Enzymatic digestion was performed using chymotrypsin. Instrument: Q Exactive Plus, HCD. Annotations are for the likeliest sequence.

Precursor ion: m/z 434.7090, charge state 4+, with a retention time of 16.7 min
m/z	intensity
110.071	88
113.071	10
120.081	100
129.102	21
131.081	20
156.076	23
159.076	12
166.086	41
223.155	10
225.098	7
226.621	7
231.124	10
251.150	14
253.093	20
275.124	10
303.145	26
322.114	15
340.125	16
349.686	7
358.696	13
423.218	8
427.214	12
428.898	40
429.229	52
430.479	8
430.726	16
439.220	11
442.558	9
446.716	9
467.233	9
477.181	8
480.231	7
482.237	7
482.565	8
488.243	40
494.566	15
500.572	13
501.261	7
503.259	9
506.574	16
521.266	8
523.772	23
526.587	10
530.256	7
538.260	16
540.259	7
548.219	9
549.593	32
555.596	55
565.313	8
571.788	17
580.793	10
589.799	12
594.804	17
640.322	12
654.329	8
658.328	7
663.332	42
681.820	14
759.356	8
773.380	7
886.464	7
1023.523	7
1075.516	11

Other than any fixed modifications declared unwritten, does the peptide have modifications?
Nope.

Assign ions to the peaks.
166.086 -> y1; 303.145 -> y2; 358.696 -> y5++; 423.218 -> y6++; 1075.516 -> y8; 538.260 -> y8++; 594.804 -> y9++; 663.332 -> y10++; 442.558 -> y10+++; 488.243 -> y11+++; 526.587 -> y12+++; 555.596 -> y13+++; 159.076 -> b2; 548.219 -> b5; 349.686 -> y5-H2O++; 654.329 -> y10-H2O++; 131.081 -> a2; 223.155 -> int. HL-CO; 225.098 -> int. DH-CO; 251.150 -> int. HL; 253.093 -> int. DH; 275.124 -> int. HH; 322.114 -> int. SDH-H2O; 340.125 -> int. SDH; 477.181 -> int. SDHH; 110.071 -> Imm-H; 120.081 -> Imm-F

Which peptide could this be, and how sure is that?
ASDHHLTEEERKHF
How sure: 99%

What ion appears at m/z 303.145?
mz=303.145; ion=y2; description=the last 2 residues (HF), charge 1+

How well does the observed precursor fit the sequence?
theoretical_mz=434.7091; error=-0.3 ppm.

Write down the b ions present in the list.
b2 and b5.